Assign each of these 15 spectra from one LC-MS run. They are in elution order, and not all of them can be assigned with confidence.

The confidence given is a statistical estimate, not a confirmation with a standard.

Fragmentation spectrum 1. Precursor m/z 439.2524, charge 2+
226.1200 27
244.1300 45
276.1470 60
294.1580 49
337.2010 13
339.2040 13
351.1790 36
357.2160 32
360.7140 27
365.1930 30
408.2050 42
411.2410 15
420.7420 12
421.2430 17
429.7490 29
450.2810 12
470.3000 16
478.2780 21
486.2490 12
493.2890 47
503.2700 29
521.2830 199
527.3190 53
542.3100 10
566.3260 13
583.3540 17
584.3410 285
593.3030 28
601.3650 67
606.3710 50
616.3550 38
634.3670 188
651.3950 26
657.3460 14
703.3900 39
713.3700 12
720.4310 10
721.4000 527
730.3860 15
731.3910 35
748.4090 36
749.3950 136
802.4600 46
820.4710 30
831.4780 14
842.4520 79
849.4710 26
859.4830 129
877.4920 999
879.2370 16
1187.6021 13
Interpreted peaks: -
Peptide call: unidentified
Observed mass: 876.490 Da

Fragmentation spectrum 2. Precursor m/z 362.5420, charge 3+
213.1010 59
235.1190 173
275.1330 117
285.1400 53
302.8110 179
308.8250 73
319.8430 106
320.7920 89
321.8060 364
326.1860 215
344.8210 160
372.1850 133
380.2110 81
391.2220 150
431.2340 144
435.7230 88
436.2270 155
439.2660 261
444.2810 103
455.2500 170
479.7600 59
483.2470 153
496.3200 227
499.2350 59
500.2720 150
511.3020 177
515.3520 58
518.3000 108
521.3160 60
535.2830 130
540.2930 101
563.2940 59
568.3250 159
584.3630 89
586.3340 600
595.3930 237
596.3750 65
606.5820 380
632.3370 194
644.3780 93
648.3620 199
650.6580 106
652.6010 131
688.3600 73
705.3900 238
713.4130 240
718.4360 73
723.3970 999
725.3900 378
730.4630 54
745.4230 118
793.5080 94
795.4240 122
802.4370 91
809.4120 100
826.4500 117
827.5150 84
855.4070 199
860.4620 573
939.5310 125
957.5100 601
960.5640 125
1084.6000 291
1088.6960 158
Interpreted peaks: 213.10 -> y2; 326.19 -> y3; 439.27 -> y4; 586.33 -> y5; 723.40 -> y6; 860.46 -> y7; 957.51 -> y8; 319.84 -> y8^3+; 500.27 -> b4; 483.25 -> b4-NH3; 372.19 -> int PHH; 511.30 -> int HFLL; 535.28 -> int HHFL; 632.34 -> int PHHFL; 745.42 -> int PHHFLL
Peptide call: KPHHFLLGH - 95%
Elemental formula: C52H76N16O10 | Bond coverage: 7 of 8 | Protein: Unconventional myosin-XVIIIa (MYO18A, Q92614) | Observed mass: 1084.604 Da

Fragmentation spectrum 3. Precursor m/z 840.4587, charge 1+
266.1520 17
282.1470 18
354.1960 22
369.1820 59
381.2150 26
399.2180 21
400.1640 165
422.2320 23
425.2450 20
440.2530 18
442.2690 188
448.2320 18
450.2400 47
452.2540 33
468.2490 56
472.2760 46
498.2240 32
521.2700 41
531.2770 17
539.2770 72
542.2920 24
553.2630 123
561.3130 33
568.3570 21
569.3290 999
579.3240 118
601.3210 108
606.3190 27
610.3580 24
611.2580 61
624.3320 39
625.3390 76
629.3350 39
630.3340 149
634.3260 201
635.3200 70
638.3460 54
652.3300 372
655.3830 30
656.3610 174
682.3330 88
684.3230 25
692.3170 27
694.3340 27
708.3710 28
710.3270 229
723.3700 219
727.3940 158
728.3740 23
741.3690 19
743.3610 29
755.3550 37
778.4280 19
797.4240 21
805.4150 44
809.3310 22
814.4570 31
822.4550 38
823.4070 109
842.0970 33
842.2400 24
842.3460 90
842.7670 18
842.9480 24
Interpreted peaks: 472.28 -> y5; 569.33 -> y6; 656.36 -> y7; 553.26 -> b6; 652.33 -> b7; 723.37 -> b8; 638.35 -> y7-H2O; 634.33 -> b7-H2O; 624.33 -> a7; 282.15 -> int PSP; 369.18 -> int SPPS; 381.22 -> int PPSV; 452.25 -> int PPSVA; 635.32 -> b7-H2O 13C
Peptide call: SPSPPSVAV - 95%
Elemental formula: C37H61N9O13 | Bond coverage: 6 of 8 | Protein: E3 ubiquitin-protein ligase COP1 (COP1, Q8NHY2) | Observed mass: 839.451 Da

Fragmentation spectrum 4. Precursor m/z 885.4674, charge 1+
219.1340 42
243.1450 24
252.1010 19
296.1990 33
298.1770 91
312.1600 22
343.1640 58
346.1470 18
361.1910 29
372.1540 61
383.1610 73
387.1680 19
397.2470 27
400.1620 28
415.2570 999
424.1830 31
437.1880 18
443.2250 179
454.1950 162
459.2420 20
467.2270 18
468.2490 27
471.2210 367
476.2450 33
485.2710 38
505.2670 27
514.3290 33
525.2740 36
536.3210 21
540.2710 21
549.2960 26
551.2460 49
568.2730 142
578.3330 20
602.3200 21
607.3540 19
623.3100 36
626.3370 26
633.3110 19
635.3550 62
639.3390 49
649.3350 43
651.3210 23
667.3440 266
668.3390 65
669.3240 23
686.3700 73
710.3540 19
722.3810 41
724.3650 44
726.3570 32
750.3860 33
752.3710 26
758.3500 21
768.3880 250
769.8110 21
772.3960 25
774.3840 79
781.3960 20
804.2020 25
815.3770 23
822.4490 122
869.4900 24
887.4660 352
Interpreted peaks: 219.13 -> y2; 415.26 -> y4; 514.33 -> y5; 686.37 -> y7; 372.15 -> b4; 471.22 -> b5; 568.27 -> b6; 667.34 -> b7; 768.39 -> b8; 397.25 -> y4-H2O; 454.20 -> b5-NH3; 551.25 -> b6-NH3; 649.34 -> b7-H2O; 750.39 -> b8-H2O; 443.23 -> a5; 540.27 -> a6; 639.34 -> a7; 296.20 -> int VPV; 298.18 -> int PVT; 312.16 -> int DVP; 668.34 -> b7 13C
Peptide call: AQGDVPVTV - 95%
Elemental formula: C38H64N10O14 | Bond coverage: 6 of 8 | Protein: Complement C3 (C3, P01024) | Observed mass: 884.460 Da

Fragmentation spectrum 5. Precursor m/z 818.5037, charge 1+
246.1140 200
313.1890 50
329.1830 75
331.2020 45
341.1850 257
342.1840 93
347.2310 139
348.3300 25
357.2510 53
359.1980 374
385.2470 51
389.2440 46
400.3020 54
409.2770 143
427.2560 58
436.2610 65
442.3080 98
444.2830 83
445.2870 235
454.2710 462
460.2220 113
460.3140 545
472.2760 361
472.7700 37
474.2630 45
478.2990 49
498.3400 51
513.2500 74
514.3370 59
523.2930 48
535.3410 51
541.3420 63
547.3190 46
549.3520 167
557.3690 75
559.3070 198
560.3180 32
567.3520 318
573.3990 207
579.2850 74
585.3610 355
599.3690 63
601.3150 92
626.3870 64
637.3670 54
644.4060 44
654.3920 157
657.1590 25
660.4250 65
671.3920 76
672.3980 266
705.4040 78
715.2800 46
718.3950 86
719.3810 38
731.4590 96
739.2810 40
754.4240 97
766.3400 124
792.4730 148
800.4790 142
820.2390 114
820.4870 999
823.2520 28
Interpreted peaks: 347.23 -> y3; 460.31 -> y4; 573.40 -> y5; 660.43 -> y6; 731.46 -> y7; 246.11 -> b3; 359.20 -> b4; 472.28 -> b5; 585.36 -> b6; 672.40 -> b7; 442.31 -> y4-H2O; 341.19 -> b4-H2O; 454.27 -> b5-H2O; 567.35 -> b6-H2O; 654.39 -> b7-H2O; 331.20 -> a4; 444.28 -> a5; 557.37 -> a6; 644.41 -> a7; 800.48 -> precursor-H2O; 385.25 -> int ASIL; 342.18 -> b4-H2O 13C
Peptide call: SASILLSK - 98%
Elemental formula: C36H67N9O12 | Bond coverage: 7 of 7 | Protein: Protein unc-45 homolog A (UNC45A, Q9H3U1) | Observed mass: 817.496 Da

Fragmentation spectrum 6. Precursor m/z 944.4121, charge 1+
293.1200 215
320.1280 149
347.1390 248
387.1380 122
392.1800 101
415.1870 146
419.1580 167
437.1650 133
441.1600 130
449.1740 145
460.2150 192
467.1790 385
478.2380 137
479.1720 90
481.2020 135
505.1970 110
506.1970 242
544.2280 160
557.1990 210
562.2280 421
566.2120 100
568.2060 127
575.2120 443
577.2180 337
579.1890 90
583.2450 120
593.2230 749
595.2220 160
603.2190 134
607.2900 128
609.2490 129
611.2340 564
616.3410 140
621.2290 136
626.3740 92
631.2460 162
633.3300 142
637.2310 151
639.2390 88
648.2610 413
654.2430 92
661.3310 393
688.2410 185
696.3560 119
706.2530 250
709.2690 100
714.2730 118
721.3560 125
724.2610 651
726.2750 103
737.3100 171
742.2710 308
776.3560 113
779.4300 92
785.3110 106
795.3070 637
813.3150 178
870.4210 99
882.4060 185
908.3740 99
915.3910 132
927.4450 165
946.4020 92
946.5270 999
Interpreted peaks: 478.24 -> y5; 607.29 -> y6; 467.18 -> b4; 611.23 -> b6; 742.27 -> b7; 813.32 -> b8; 460.22 -> y5-H2O; 449.17 -> b4-H2O; 506.20 -> b5-H2O; 593.22 -> b6-H2O; 724.26 -> b7-H2O; 795.31 -> b8-H2O; 583.25 -> a6; 714.27 -> a7; 785.31 -> a8; 347.14 -> int GSMA; 437.17 -> int SYEG
Peptide call: SSYEGSMAL - 98%
Elemental formula: C39H61N9O16S | Bond coverage: 5 of 8 | Protein: Partitioning defective 3 homolog (PARD3, Q8TEW0) | Observed mass: 943.405 Da

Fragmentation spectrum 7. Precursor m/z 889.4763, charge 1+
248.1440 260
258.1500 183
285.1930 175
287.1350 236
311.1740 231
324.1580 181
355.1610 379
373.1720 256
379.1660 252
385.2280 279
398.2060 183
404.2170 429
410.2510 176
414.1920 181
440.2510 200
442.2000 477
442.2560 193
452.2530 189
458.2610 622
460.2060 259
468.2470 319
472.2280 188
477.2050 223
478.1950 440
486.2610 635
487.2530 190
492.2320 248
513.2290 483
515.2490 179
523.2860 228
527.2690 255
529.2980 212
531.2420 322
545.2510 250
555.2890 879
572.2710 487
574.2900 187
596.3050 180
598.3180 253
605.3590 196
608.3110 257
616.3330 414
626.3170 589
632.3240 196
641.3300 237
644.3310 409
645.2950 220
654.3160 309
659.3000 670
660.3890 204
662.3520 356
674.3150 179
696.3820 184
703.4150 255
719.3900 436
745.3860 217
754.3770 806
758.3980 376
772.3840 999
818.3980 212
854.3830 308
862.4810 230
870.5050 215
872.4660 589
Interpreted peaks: 404.22 -> y4; 632.32 -> y6; 719.39 -> y7; 258.15 -> b3; 373.17 -> b4; 486.26 -> b5; 644.33 -> b7; 772.38 -> b8; 355.16 -> b4-H2O; 468.25 -> b5-H2O; 555.29 -> b6-H2O; 626.32 -> b7-H2O; 754.38 -> b8-H2O; 458.26 -> a5; 616.33 -> a7; 872.47 -> precursor-NH3; 287.14 -> int SAQ
Peptide call: GLSDISAQV - 95%
Elemental formula: C37H64N10O15 | Bond coverage: 6 of 8 | Protein: MHC class II regulatory factor RFX1 (RFX1, P22670) | Observed mass: 888.469 Da

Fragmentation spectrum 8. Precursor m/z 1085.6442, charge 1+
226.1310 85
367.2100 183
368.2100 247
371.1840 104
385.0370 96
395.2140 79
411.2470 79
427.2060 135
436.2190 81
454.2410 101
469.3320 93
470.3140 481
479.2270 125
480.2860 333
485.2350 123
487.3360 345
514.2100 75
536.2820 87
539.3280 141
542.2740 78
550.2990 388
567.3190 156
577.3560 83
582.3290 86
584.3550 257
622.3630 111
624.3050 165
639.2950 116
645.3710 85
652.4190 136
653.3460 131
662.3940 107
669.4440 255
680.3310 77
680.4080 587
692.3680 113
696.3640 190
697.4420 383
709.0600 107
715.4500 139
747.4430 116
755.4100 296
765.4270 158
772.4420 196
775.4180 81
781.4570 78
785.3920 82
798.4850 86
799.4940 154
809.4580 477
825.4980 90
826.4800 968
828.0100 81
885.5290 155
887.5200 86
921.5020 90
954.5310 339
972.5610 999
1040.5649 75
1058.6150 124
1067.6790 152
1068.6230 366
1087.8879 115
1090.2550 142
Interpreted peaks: 772.44 -> y6; 885.53 -> y7; 470.31 -> b4; 584.36 -> b5; 697.44 -> b6; 826.48 -> b7; 954.53 -> b8; 755.41 -> y6-NH3; 567.32 -> b5-NH3; 680.41 -> b6-NH3; 809.46 -> b7-NH3; 669.44 -> a6; 798.49 -> a7; 1068.62 -> precursor-NH3; 485.24 -> int NLEQ
Peptide call: SLIRNLEQL - 98%
Elemental formula: C47H84N14O15 | Bond coverage: 7 of 8 | Protein: Syntaxin-binding protein 2 (STXBP2, Q15833) | Observed mass: 1084.637 Da

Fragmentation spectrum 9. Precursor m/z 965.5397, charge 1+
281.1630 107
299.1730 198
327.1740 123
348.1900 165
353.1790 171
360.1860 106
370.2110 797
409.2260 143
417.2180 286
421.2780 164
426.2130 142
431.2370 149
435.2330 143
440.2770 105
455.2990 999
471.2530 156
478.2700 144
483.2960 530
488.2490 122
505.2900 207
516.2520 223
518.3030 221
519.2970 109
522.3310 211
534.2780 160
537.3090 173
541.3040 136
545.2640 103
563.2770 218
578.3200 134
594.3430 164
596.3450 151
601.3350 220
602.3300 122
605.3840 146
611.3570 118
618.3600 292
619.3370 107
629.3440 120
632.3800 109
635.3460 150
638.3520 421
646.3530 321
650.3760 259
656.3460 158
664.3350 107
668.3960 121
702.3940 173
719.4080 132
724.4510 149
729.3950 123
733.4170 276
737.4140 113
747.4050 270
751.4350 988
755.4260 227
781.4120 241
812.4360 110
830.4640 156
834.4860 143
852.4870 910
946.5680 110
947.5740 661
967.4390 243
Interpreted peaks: 781.41 -> y7; 370.21 -> b4; 483.30 -> b5; 646.35 -> b6; 747.41 -> b7; 578.32 -> y5-H2O; 635.35 -> y6-H2O; 353.18 -> b4-NH3; 729.40 -> b7-H2O; 455.30 -> a5; 618.36 -> a6; 719.41 -> a7; 299.17 -> int LQG; 435.23 -> int GLYT
Peptide call: ALQGLYTTV - 95%
Elemental formula: C44H72N10O14 | Bond coverage: 5 of 8 | Protein: Beta-galactosidase (GLB1, P16278) | Observed mass: 964.532 Da
Likely also present: IPPLTQTPV (1+, m/z 965.57): 421.28 -> b4; 522.33 -> b5; 751.44 -> b7; 755.43 -> y7; 852.49 -> y8

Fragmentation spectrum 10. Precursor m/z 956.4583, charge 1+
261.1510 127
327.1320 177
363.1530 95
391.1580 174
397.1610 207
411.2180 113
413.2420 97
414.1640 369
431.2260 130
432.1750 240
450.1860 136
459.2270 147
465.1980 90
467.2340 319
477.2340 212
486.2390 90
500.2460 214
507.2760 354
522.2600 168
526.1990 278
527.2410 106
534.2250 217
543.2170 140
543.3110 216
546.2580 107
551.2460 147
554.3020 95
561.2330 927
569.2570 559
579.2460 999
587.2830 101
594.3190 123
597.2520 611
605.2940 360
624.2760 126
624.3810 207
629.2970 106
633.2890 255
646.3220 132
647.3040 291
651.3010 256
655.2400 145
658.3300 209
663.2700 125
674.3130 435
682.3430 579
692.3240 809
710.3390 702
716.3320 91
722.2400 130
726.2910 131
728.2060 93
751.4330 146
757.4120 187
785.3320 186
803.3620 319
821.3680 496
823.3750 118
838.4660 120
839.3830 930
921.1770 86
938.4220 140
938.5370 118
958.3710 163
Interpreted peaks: 594.32 -> y5; 363.15 -> b4; 450.19 -> b5; 597.25 -> b6; 710.34 -> b7; 839.38 -> b8; 432.18 -> b5-H2O; 579.25 -> b6-H2O; 692.32 -> b7-H2O; 821.37 -> b8-H2O; 569.26 -> a6; 682.34 -> a7; 477.23 -> int SFLE
Peptide call: STSSSFLEV - 95%
Elemental formula: C41H65N9O17 | Bond coverage: 5 of 8 | Protein: Calcium-transporting ATPase type 2C member 1 (ATP2C1, P98194) | Observed mass: 955.451 Da
Likely also present: VVVDPIQSV (1+, m/z 955.56): 413.24 -> b4; 543.31 -> y5; 751.43 -> b7; 757.41 -> y7; 838.47 -> b8

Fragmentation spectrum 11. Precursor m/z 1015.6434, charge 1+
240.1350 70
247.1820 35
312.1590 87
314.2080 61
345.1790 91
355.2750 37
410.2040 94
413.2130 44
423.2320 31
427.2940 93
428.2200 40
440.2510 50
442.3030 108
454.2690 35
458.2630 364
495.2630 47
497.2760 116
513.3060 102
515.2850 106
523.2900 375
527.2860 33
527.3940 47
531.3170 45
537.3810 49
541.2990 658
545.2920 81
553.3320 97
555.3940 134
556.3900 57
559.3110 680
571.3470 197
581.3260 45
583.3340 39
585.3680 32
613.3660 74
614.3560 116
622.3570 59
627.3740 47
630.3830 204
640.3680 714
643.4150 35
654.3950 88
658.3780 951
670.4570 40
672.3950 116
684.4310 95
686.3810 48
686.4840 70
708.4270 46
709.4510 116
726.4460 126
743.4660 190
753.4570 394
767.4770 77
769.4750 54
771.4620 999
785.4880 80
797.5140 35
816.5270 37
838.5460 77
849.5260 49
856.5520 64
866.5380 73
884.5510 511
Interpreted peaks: 686.48 -> y6; 458.26 -> b4; 559.31 -> b5; 658.38 -> b6; 771.46 -> b7; 884.55 -> b8; 797.51 -> y7-H2O; 440.25 -> b4-H2O; 541.30 -> b5-H2O; 640.37 -> b6-H2O; 753.46 -> b7-H2O; 866.54 -> b8-H2O; 531.32 -> a5; 630.38 -> a6; 743.47 -> a7; 856.55 -> a8; 314.21 -> int TVL; 345.18 -> int SEK; 427.29 -> int TVLL; 442.30 -> int KTVL
Peptide call: LSEKTVLLL - 95%
Elemental formula: C47H86N10O14 | Bond coverage: 6 of 8 | Protein: CD59 glycoprotein (CD59, P13987) | Observed mass: 1014.636 Da

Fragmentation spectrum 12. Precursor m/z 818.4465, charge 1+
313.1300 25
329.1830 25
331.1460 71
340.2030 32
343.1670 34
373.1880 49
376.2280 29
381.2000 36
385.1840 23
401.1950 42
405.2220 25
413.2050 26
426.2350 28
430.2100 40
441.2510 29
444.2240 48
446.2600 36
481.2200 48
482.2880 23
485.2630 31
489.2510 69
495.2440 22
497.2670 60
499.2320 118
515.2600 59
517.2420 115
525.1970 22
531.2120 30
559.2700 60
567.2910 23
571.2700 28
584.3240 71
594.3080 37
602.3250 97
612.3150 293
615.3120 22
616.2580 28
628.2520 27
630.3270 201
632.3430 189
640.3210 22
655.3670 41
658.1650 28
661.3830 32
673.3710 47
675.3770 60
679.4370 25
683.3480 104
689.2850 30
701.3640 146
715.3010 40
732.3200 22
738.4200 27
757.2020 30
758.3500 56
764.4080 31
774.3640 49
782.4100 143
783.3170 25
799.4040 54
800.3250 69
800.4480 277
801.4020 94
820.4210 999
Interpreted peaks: 446.26 -> y5; 632.34 -> y6; 373.19 -> b3; 430.21 -> b4; 517.24 -> b5; 630.33 -> b6; 701.36 -> b7; 499.23 -> b5-H2O; 612.32 -> b6-H2O; 683.35 -> b7-H2O; 489.25 -> a5; 602.33 -> a6; 673.37 -> a7; 313.13 -> int WGS-H2O; 329.18 -> int GSLA; 331.15 -> int WGS; 444.22 -> int WGSL
Peptide call: SVWGSLAV - 95%
Elemental formula: C38H59N9O11 | Bond coverage: 6 of 7 | Protein: Negative elongation factor E (NELFE, P18615) | Observed mass: 817.439 Da

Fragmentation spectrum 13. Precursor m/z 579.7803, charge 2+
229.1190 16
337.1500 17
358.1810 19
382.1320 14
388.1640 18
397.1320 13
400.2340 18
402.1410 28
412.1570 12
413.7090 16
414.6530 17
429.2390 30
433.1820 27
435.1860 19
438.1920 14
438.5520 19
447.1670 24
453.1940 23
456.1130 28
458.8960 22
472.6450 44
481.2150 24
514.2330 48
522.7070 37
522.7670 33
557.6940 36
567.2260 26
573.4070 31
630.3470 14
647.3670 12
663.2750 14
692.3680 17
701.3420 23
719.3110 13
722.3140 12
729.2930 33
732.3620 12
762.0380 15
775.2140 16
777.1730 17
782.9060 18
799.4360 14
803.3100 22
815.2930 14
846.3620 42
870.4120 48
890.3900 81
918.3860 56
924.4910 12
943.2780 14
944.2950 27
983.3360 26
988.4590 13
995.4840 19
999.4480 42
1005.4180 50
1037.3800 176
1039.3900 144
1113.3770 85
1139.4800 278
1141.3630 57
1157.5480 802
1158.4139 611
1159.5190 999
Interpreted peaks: -
Peptide call: unidentified
Observed mass: 1157.546 Da

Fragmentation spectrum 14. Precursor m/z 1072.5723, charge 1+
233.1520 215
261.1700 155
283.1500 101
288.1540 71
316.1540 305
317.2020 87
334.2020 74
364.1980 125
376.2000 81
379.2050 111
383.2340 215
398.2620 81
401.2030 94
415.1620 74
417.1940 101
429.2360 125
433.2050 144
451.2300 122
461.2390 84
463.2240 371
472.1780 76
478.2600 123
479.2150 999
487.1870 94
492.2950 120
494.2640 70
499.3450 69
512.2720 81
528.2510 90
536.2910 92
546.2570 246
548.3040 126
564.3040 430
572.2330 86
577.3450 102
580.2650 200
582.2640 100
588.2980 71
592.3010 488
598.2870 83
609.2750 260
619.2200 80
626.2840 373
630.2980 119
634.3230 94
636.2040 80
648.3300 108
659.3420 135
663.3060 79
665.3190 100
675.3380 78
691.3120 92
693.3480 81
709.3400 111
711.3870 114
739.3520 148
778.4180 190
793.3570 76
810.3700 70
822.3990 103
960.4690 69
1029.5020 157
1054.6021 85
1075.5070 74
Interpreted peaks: 233.15 -> y2; 334.20 -> y3; 364.20 -> b3; 479.22 -> b4; 592.30 -> b5; 739.35 -> b6; 778.42 -> y7-H2O; 822.40 -> b7-H2O; 564.30 -> a5; 711.39 -> a6; 316.15 -> int LSD; 429.24 -> int LSDL; 463.22 -> int SDLF
Peptide call: YLSDLFTTL - 95%
Elemental formula: C51H77N9O16 | Bond coverage: 5 of 8 | Observed mass: 1071.565 Da

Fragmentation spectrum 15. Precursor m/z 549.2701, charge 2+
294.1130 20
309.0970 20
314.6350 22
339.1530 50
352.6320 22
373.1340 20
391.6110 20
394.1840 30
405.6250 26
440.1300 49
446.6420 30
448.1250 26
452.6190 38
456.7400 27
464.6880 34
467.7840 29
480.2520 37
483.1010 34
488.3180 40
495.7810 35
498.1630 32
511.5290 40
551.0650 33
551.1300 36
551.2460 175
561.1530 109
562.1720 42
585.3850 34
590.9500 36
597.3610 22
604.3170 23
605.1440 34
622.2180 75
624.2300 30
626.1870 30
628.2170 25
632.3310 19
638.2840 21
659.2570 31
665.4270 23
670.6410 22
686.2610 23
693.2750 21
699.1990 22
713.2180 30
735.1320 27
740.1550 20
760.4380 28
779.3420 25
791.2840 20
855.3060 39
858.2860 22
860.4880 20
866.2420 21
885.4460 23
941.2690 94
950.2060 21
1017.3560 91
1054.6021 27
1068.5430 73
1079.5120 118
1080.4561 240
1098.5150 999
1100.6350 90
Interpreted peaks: -
Peptide call: not identified
Observed mass: 1096.526 Da

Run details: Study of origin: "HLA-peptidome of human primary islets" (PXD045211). Derived from Homo sapiens. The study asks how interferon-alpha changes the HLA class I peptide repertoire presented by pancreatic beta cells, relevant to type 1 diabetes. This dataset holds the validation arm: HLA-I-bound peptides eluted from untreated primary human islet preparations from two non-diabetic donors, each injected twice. Sample details: material: pancreatic islets; clinical group: non-diabetic donor; treatment: none (untreated); extract: HLA class I-bound peptides (W6/32 immunoprecipitation). Digestion protocol: none (no protease). What were the spectra measured on? timsTOF SCP.